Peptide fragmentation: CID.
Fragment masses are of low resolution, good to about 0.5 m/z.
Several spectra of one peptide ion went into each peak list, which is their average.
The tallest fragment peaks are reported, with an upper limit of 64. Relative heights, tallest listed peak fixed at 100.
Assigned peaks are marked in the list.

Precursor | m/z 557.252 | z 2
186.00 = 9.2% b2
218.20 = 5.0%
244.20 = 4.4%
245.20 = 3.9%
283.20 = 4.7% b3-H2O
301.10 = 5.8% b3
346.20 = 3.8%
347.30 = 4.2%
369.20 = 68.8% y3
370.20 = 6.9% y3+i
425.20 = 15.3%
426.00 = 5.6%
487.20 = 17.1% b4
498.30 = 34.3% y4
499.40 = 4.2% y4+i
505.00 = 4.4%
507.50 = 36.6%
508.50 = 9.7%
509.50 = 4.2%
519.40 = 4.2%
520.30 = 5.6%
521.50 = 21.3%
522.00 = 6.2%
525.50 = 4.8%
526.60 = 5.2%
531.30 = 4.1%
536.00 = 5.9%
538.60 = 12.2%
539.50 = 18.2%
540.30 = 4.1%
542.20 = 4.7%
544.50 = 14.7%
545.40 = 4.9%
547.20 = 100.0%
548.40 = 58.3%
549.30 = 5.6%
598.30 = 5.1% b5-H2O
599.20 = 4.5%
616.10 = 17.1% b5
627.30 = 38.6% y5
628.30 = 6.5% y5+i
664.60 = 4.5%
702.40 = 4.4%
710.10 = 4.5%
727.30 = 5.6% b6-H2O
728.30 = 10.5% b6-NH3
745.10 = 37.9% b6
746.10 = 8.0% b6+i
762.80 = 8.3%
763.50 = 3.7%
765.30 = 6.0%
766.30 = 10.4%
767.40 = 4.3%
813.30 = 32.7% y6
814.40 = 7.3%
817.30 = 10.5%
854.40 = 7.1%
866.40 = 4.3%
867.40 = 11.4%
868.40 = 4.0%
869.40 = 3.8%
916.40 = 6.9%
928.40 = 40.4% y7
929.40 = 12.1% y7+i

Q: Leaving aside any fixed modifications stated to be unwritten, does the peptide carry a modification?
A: Modifications to report: none.

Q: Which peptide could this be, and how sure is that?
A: NADWEEPPR (0.99)

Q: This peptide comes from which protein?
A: DNA-directed RNA polymerase II subunit RPB3 (rpb3, P37382), residues 207 to 215.

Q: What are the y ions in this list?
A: y3, y4, y5, y6 and y7.